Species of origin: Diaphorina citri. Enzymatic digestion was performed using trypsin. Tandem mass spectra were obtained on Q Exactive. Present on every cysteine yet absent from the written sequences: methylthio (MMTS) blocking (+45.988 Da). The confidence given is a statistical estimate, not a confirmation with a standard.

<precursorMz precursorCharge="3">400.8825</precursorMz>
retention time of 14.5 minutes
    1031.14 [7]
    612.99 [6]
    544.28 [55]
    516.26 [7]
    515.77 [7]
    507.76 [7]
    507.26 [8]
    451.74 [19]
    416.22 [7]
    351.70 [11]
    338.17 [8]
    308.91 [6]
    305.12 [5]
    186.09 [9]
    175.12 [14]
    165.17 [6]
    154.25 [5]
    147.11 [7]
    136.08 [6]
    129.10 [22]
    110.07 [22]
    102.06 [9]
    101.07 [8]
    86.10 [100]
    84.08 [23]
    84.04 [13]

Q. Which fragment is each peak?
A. 175.12 y1; 351.70 y5++; 416.22 y6++; 451.74 y7++; 515.77 y8++; 544.28 y9++; 507.26 y8-NH3++; 186.09 int. GQ; 84.04 Imm-E-H2O; 86.10 Imm-L/I; 101.07 Imm-Q; 102.06 Imm-E

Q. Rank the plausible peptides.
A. LGQAEIERER
Confidence: 99%

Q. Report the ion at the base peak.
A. m/z 86.10 is assigned as Imm-L/I, that is, the immonium ion of leucine or isoleucine.

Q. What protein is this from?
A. Mitochondrial-processing peptidase subunit beta (LOC103512280, A0A1S3D669), residues 61 to 70.

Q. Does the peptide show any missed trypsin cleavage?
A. n = 1; after R8.